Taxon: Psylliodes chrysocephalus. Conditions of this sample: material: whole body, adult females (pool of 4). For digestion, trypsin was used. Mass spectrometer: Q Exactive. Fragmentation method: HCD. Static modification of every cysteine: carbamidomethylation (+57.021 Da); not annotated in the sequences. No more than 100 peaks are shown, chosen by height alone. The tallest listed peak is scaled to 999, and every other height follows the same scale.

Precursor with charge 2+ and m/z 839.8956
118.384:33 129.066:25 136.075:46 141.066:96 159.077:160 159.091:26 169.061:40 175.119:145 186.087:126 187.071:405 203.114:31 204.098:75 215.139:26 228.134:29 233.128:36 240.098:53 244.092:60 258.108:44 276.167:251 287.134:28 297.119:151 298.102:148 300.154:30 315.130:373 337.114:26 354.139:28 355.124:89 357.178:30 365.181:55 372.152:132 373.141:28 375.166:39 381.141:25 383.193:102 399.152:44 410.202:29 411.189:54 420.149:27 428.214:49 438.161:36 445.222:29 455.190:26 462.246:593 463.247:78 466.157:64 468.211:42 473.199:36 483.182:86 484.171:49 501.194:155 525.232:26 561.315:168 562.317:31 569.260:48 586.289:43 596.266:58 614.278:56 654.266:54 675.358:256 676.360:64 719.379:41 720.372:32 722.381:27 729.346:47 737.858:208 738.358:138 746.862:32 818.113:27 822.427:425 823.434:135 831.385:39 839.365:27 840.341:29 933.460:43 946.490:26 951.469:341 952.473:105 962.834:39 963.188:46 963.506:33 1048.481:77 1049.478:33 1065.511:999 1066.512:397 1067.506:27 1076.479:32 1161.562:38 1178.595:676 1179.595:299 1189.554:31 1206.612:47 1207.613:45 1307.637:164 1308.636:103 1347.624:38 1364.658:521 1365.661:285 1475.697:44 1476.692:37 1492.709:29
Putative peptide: GEQGEINEFNVWTR
P(correct): 0.99
Modified residues: none
Formula: C73H107N21O25
Precursor error: +1.2 ppm
Explained intensity: 85%
Backbone bonds with an ion: 12 of 13
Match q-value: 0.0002
Protein's organism: Psylliodes chrysocephalus
Precursor neutral mass: 1677.777 Da
Order not shown by the fragments: G1-E2
Peak annotations: 159.077 is a2, 159.091 is imm W, 169.061 is b2-H2O, 175.119 is y1, 186.087 is QG internal, 187.071 is b2, 228.134 is IN internal, 240.098 is EQ-H2O internal, 244.092 is NE internal, 258.108 is EQ internal, 276.167 is y2, 287.134 is a3, 297.119 is b3-H2O, 298.102 is b3-NH3, 300.154 is GEI internal, 315.130 is b3, 354.139 is b4-H2O, 355.124 is b4-NH3, 357.178 is EIN internal, 372.152 is b4, 428.214 is QGEI internal, 445.222 is y3-NH3, 462.246 is y3, 463.247 is y3 isotope, 473.199 is a5, 483.182 is b5-H2O, 484.171 is b5-NH3, 501.194 is b5, 561.315 is y4, 562.317 is y4 isotope, 596.266 is b6-H2O, 614.278 is b6, 675.358 is y5, 676.360 is y5 isotope, 737.858 is y12-H2O++, 738.358 is y12-H2O++ isotope, 746.862 is y12++, 822.427 is y6, 823.434 is y6 isotope, 831.385 is prec-NH3++, 933.460 is y7-H2O, 951.469 is y7, 952.473 is y7 isotope, 1048.481 is y8-NH3, 1049.478 is y8-NH3 isotope, 1065.511 is y8, 1066.512 is y8 isotope, 1067.506 is y8 2nd isotope, 1161.562 is y9-NH3, 1178.595 is y9, 1179.595 is y9 isotope, 1307.637 is y10, 1308.636 is y10 isotope, 1347.624 is y11-NH3, 1364.658 is y11, 1365.661 is y11 isotope, 1475.697 is y12-NH3, 1476.692 is y12-NH3 isotope, 1492.709 is y12